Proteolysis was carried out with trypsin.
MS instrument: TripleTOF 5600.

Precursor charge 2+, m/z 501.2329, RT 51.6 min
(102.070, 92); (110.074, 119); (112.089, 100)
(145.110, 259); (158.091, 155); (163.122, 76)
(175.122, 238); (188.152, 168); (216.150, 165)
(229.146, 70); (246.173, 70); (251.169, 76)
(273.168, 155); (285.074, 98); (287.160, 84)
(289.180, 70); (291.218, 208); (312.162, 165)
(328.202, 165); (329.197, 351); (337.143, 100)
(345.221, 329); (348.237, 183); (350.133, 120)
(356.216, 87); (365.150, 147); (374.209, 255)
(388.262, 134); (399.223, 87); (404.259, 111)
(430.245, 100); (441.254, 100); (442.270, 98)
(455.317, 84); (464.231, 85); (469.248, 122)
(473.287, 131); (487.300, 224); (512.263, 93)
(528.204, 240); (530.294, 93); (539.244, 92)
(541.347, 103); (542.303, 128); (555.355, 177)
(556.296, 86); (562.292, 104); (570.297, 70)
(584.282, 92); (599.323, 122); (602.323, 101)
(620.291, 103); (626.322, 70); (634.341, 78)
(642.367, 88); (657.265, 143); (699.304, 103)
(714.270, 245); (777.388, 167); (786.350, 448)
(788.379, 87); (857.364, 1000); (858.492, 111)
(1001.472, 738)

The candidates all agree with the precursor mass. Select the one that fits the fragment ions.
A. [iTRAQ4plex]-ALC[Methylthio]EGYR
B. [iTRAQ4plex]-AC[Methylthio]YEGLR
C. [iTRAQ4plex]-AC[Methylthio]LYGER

Select B ([iTRAQ4plex]-AC[Methylthio]YEGLR). b and y ion matches: 2 for A, 6 for B and 3 for C.

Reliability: high
Annotation: immonium R-NH3 = 112.09; cleaved tag = 145.11; y1-NH3 = 158.09; y1 = 175.12; a1 = 188.15; b1 = 216.15; y3-NH3 = 328.20; a2 = 337.14; y3 = 345.22; b2 = 365.15; b3 = 528.20; b4 = 657.27; b5 = 714.27; prec = 1001.47